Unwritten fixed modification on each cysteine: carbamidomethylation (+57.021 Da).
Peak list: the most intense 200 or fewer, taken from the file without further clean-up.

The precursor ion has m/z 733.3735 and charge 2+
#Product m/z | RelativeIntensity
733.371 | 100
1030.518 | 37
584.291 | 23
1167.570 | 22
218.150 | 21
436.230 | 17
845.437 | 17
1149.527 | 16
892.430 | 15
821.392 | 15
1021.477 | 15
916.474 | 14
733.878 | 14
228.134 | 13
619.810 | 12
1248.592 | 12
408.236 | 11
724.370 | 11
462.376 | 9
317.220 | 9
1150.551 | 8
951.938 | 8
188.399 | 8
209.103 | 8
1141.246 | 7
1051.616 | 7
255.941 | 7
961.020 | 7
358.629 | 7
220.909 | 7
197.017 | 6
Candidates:
1) GAVAHNAAEAEQVAK (0.99)
Modified residues: none | Molecular formula: C61H100N20O22 | Calculated monoisotopic mass: 1464.7321 Da | Mass error: +0.2 ppm | Bond coverage: 10 of 14 | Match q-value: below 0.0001 | Source protein: Succinate--CoA ligase [ADP-forming] subunit beta, mitochondrial (CTHT_0005390, G0RY46) | Species: Chaetomium thermophilum | Precursor neutral mass: 1464.732 Da | Residues the ladder does not order: G1-V3, A8-E9, A14-K15
What each peak is:
209.103 internal AH
218.150 y2
228.134 b3
317.220 y3
408.236 a5
436.230 b5
584.291 y11^2
619.810 y12^2
724.370 parent-H2O^2
733.371 parent^2
733.878 parent^2 iso1
821.392 b9
845.437 y8
892.430 b10
916.474 y9
1021.477 b11
1030.518 y10
1149.527 b12
1150.551 y11-NH3
1167.570 y11
1248.592 b13

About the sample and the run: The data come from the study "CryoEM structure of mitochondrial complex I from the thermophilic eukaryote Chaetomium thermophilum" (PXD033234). The sample was prepared from Thermochaetoides thermophila. Sample details: material: purified mitochondrial complex I. Peptides were generated by digestion with trypsin. MS2 spectra: HCD, acquired on Orbitrap Fusion Lumos.